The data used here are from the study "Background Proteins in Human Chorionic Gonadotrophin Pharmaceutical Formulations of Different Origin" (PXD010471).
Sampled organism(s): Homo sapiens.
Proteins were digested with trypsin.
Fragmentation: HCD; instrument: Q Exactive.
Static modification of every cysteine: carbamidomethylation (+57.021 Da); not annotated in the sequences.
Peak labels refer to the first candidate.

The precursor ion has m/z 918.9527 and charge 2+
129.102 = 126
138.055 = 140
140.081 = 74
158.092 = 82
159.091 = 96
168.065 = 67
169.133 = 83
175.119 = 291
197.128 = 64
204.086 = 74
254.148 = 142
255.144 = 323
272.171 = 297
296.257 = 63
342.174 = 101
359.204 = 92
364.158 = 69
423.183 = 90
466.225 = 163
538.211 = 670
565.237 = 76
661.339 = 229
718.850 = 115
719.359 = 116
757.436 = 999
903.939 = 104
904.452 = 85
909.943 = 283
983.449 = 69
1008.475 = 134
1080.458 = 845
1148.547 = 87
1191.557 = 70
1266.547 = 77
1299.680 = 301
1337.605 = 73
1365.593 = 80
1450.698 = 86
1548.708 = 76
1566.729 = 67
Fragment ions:
- 175.119: y1 +R
- 272.171: y2 +P
- 359.204: y3 +S
- 757.436: y6 +WVL
- 1299.680: y11
- 423.183: b4
- 538.211: b5 +D
- 1080.458: b10
- 1266.547: b11 +W
- 1365.593: b12 +V
- 158.092: y1-NH3
- 255.144: y2-NH3
- 342.174: y3-NH3
- 1548.708: y13-NH3
- 254.148: b3-H2O
- 1337.605: a12
- 909.943: precursor-H2O^2
- 159.091: imm W
Top candidate: ASLEDLGWADWVLSPR + a sodium ion in place of a proton (+21.982 Da) (site open) [fairly confident]
Protein match: Growth/differentiation factor 15 (GDF15, Q99988) | Residues: 218-233 | Measured neutral mass: 1835.891 Da